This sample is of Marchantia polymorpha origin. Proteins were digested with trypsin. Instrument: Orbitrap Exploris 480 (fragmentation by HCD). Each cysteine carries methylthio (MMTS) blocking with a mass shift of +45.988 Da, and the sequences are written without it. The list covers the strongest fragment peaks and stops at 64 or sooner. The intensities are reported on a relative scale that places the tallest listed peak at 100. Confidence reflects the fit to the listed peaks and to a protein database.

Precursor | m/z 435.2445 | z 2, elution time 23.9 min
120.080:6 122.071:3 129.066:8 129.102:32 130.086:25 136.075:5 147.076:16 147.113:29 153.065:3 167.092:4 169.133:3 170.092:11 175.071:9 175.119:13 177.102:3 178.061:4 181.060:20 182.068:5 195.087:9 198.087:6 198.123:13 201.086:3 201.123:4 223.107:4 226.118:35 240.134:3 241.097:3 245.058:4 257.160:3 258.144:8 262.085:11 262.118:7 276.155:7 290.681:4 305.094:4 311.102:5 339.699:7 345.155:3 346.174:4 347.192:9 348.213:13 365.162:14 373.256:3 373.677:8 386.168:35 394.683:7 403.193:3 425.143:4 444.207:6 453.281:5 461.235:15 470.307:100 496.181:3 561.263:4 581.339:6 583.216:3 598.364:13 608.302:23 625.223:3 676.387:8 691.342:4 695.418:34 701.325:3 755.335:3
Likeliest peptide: SSPQPVVR
Match probability: 99%
Next best: none found
Mods: none | Molecular formula: C37H64N12O12 | Precursor error: -2.5 ppm | Intensity explained: 33% | Cleavages seen: 5 of 7 | Protein match: Uncharacterized protein (AXG93_2381s1380, A0A176VQ56) | Position in protein: 29-36 | Organism: Marchantia polymorpha | Termini: one end was not made by the enzyme
Annotation: {"175.12": "y1", "373.26": "y3", "470.31": "y4", "598.36": "y5", "695.42": "y6", "348.21": "y6^2", "175.07": "b2", "257.16": "y2-NH3", "453.28": "y4-NH3", "581.34": "y5-NH3", "339.70": "y6-NH3^2", "147.08": "a2"}